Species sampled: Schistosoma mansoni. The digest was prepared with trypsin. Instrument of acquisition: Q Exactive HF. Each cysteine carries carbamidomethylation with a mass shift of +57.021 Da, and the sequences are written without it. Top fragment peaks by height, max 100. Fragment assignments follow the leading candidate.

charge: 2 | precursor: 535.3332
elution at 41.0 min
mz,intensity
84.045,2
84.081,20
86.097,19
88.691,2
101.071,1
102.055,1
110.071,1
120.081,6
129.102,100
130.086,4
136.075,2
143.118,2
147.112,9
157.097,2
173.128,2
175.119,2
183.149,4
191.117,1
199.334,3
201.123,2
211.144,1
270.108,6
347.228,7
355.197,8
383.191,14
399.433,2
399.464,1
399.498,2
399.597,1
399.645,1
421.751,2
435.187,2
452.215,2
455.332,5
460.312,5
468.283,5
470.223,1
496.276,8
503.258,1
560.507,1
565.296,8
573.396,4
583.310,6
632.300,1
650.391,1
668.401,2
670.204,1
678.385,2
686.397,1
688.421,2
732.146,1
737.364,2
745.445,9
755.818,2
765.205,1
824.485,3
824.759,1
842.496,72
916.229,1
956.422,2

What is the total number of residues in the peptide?
Peptide length = 10 residues.

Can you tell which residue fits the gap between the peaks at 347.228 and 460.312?
The residue matching the gap of 113.084 is leucine or isoleucine (L/I), residue mass 113.084.

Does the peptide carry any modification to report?
Modifications to report: none.

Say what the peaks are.
imm(K-NH3): 84.08
imm(L/I): 86.10
y1-H2O: 129.10
y1-NH3: 130.09
y1: 147.11
b2-NH3: 211.14
internal PGD: 270.11
y3: 347.23
internal PGDI: 383.19
y8(2+): 421.75
y4: 460.31
internal PGDII: 496.28
y5: 573.40
internal PGDIIS: 583.31
y6: 688.42
y7: 745.45
y8-H2O: 824.49
y8: 842.50

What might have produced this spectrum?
{"VKPGDIISIK": "almost certain"}

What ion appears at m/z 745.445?
m/z 745.445 represents y7, namely the last 7 residues (GDIISIK), charge 1+.

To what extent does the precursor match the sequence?
The deviation from the calculated m/z of 535.3344 is -2.3 ppm.